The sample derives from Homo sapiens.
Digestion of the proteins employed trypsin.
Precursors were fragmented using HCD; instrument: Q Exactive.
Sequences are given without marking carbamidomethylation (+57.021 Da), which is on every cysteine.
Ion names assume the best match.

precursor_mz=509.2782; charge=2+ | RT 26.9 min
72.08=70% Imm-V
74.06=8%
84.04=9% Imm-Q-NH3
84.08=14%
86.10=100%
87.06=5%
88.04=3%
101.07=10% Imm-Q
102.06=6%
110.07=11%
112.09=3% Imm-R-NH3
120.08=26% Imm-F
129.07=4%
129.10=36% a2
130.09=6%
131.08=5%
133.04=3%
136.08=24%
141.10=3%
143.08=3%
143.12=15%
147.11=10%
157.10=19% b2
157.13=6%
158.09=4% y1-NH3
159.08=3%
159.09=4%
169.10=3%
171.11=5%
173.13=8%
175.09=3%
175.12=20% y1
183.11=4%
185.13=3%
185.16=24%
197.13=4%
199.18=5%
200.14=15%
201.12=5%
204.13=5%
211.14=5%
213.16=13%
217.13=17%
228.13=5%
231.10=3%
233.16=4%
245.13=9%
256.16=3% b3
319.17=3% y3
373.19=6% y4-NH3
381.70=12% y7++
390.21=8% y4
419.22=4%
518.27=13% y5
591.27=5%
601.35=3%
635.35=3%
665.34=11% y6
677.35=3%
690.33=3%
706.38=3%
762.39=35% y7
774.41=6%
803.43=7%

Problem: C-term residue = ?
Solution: Arginine (R)

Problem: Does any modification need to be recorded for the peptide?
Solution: No, none to report.

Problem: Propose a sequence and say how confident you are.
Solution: GVVPFQAGSR
Conf.: high, 99%
Competing matches: nothing close

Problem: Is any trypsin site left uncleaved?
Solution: None.

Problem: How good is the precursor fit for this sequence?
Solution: Theoretical m/z = 509.2774, thus error = +1.5 ppm.